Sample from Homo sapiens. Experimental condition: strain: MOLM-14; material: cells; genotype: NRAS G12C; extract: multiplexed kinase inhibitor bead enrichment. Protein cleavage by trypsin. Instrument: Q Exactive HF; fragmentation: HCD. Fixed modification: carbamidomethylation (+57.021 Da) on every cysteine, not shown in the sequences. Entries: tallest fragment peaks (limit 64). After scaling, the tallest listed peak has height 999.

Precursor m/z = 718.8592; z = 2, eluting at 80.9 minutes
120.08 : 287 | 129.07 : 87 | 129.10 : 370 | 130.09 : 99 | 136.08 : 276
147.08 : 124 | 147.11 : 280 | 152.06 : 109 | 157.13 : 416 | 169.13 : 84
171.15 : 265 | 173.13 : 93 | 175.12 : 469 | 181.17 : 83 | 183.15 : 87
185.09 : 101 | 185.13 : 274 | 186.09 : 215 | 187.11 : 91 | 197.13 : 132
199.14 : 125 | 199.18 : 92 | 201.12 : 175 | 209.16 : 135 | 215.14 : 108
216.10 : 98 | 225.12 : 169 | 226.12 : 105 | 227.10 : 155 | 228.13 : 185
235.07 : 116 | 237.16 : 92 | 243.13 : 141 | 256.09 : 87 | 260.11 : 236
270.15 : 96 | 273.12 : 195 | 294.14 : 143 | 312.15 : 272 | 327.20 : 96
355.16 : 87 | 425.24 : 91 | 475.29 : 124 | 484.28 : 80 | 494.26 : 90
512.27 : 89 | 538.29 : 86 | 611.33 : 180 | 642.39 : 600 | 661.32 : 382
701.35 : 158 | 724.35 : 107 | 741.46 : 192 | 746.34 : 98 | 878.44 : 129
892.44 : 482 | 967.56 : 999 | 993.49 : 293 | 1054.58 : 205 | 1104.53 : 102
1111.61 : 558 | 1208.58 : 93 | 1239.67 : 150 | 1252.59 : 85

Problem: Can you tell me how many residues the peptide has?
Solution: 13 residues in total.

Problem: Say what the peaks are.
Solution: 147.11 is y_1 +K, 538.29 is y_4 +LYD, 724.35 is y_6 +GE, 892.44 is y_8 +PA, 993.49 is y_9 +T, 1252.59 is y_11 +MQ, 185.13 is b_2 +AI, 129.10 is y_1-18, 130.09 is y_1-17, 1104.53 is y_10-17, 157.13 is a_2, 226.12 is int PAG, 270.15 is int TPA, 355.16 is int PAGE, 136.08 is imm(Y)

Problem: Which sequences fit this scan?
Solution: AIMQTPAGELYDK
Conf.: confident
Also possible: none

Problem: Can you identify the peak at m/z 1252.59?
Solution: The identity of the m/z 1252.59 peak is y_11: the last 11 residues (MQTPAGELYDK), charge 1+.

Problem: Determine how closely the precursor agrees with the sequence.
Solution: The calculated m/z is 718.8581, so the error is +1.5 ppm.

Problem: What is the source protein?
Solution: Stalled ribosome sensor GCN1 (GCN1, Q92616), residues 764 to 776.